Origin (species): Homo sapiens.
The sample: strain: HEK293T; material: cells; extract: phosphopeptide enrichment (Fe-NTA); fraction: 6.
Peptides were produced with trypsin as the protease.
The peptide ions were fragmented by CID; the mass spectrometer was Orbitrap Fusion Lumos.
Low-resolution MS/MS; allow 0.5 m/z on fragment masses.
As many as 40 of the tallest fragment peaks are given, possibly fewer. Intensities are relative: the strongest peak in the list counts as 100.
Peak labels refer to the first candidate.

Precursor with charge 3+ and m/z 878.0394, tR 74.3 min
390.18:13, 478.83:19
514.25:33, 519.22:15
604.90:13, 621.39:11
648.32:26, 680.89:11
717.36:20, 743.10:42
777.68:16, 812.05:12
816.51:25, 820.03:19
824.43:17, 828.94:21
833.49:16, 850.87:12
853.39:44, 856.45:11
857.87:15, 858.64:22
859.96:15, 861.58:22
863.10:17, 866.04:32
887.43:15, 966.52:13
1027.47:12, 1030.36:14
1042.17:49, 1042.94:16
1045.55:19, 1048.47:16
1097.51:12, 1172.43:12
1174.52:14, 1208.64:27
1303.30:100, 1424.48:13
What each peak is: y3 +TNR (390.18), y4 +E (519.22), y5 +E (648.32), y9 (1174.52), y11 +SY (1424.48), b4 (717.36), b5 +V (816.51), b6 +A (887.43), b8 +SA (1045.55), b9 +Y (1208.64), b9^2 (604.90), b18^2 (1172.43), y14-H3PO4^2 (824.43), y15-H3PO4^2 (859.96), b8-H2O (1027.47), b16-H2O^2 (1048.47)
Shortlist:
1) [TMT6plex]-MWVAVASAYSYS[Phospho]DDEEETNR 75%
2) [TMT6plex]-MWVAVASAYS[Phospho]YSDDEEETNR 20%
These differ only in where the modification sits.
From protein: DENN domain-containing protein 4C (DENND4C, Q5VZ89) | Observed mass: 2631.096 Da